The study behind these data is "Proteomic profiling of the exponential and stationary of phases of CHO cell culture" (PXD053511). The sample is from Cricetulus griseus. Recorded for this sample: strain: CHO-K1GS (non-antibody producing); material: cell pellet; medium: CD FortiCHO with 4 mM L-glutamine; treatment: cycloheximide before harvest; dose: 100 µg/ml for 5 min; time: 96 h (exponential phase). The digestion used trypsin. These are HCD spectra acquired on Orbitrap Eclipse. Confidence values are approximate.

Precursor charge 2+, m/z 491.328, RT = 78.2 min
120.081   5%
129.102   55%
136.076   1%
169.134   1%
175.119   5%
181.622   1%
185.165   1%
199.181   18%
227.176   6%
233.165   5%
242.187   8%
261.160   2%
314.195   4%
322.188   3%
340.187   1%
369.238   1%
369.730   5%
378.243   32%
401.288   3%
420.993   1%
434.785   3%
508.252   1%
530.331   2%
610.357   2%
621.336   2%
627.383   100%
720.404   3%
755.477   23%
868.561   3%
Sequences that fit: {"ILKPEIIR": "low", "ILKEPIIR": "very low"}
Observed mass: 980.641 Da
Peak labels for the first candidate: y5 (627.383) | y6²⁺ (378.243) | y6 (755.477) | a2 (199.181) | int LK (242.187) | b2 (227.176) | y6-NH3²⁺ (369.730) | y1 (175.119) | y5²⁺ (314.195) | y3 (401.288) | y7 (868.561) | y7²⁺ (434.785) | y4 (530.331) | y5-NH3 (610.357) | int PEI (340.187) | y6-H2O²⁺ (369.238)